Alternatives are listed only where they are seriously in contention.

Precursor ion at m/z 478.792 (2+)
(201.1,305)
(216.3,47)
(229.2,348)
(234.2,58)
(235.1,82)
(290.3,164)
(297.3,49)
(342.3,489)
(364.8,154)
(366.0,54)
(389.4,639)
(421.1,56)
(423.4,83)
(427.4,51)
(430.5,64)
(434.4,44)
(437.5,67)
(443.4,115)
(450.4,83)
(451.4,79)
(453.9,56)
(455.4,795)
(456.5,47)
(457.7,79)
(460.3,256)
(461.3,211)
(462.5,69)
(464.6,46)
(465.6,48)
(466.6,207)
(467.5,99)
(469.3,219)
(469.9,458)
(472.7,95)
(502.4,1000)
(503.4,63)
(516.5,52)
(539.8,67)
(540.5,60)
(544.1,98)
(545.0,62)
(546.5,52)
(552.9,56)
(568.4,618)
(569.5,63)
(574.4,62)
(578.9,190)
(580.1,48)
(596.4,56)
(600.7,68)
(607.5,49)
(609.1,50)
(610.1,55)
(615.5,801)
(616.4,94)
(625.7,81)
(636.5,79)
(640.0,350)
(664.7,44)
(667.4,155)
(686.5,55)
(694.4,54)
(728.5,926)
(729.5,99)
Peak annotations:
y2 +DR	290.3
y3 +V	389.4
y4 +I	502.4
y5 +L	615.5
y6 +L	728.5
y6 2+	364.8
b2 +DI	229.2
b3 +L	342.3
b4 +L	455.4
b5 +I	568.4
b6 +V	667.4
a2	201.1
a5	540.5
precursor-H2O 2+	469.9
b4 13C	456.5
y4 13C	503.4
b5 13C	569.5
y5 13C	616.4
y6 13C	729.5
Match: DILLIVDR
Certainty: confident, 99%
PTMs: none
Formula: C43H77N11O13
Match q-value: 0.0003
Protein match: Uncharacterized protein (A0A8W8JEM4)
Residues: 20-27
Species: Magallana gigas

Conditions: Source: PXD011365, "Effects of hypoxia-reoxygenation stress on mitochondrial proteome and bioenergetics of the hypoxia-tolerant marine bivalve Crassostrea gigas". The sample comes from Magallana gigas. The sample: material: gill mitochondria; extract: phosphoprotein-enriched mitochondrial proteins. The sample was digested using trypsin. The fragment scans are low resolution (about ±0.5 m/z).